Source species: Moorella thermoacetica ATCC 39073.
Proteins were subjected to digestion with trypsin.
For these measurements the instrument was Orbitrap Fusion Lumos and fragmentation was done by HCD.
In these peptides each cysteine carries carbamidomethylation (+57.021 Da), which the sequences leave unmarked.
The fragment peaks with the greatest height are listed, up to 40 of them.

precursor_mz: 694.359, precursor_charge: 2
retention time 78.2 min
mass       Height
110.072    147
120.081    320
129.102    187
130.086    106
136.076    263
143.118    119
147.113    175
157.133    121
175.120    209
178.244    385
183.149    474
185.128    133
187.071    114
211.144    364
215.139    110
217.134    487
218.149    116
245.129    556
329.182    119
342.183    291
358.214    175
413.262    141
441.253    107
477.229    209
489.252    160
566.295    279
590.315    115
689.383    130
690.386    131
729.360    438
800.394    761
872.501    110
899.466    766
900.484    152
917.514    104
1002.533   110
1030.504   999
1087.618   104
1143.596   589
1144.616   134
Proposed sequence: FPIMVAYGYQAK 0.99
PTMs: none; Elemental formula: C67H98N14O16S; Calculated mass: 1386.7006 Da; Residues the ladder does not order: F1-P2, G8-Q10
Peak annotations:
mz,ion
120.081,F immonium
129.102,y1-H2O
130.086,y1-NH3
136.076,Y immonium
147.113,y1
183.149,int. PI-CO
211.144,int. PI
217.134,a2
218.149,y2
245.129,b2
329.182,y3-NH3
342.183,int. PIM
358.214,b3
441.253,int. PIMV
489.252,b4
566.295,y5
729.360,y6
800.394,y7
899.466,y8
1030.504,y9
1143.596,y10